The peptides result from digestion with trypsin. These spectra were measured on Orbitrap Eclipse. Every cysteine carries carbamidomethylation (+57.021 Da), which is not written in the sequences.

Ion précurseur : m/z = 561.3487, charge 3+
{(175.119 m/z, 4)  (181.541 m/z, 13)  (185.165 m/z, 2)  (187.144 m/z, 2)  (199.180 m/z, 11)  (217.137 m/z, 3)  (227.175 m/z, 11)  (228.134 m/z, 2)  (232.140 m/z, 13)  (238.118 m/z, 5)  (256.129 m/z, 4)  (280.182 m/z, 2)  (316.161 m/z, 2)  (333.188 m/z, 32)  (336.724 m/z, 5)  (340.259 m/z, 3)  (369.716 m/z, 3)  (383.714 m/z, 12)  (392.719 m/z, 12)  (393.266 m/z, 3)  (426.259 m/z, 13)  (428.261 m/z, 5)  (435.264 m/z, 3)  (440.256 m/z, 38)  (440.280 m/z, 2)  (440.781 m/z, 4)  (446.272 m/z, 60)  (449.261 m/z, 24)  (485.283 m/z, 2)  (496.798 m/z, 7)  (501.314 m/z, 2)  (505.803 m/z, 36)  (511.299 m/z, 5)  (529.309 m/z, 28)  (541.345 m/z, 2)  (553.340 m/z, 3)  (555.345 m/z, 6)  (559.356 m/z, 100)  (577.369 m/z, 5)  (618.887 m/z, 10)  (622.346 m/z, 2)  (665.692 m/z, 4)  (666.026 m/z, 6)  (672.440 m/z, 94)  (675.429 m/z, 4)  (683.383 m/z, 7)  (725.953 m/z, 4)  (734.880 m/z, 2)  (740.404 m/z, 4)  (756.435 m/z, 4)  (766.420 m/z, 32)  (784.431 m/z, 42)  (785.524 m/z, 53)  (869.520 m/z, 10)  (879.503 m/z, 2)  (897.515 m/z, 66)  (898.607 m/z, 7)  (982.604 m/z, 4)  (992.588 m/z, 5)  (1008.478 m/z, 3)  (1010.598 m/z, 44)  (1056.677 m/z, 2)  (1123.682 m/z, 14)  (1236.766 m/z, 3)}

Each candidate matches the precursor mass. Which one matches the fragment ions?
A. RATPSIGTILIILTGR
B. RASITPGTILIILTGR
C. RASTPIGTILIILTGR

RASITPGTILIILTGR, labeled B. Count of matched b and y ions: 24 for A, 27 for B and 24 for C.

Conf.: 0.99
Fragment annotation: {"y1": 175.119, "y2": 232.140, "y3": 333.188, "y4": 446.272, "y5": 559.356, "y5++": 280.182, "y6": 672.440, "y6++": 336.724, "y7": 785.524, "y7++": 393.266, "y8": 898.607, "y10": 1056.677, "y11++": 577.369, "b4": 428.261, "b5": 529.309, "b7": 683.383, "b8": 784.431, "b8++": 392.719, "b9": 897.515, "b9++": 449.261, "b10": 1010.598, "b10++": 505.803, "b11": 1123.682, "b12": 1236.766, "b12++": 618.887, "b13++": 675.429, "b14++": 725.953, "y3-NH3": 316.161, "y5-H2O": 541.345, "b5-H2O": 511.299, "b8-H2O": 766.420, "b8-H2O++": 383.714, "b9-H2O": 879.503, "b9-H2O++": 440.256, "b10-H2O": 992.588, "b10-H2O++": 496.798, "b11-H2O++": 553.340, "a5": 501.314, "a8": 756.435, "a9": 869.520, "a10": 982.604, "prec-H2O+++": 555.345, "internal-IL-CO": 199.180, "internal-IL": 227.175, "internal-TPG-H2O": 238.118, "internal-TPG": 256.129, "internal-ILI": 340.259}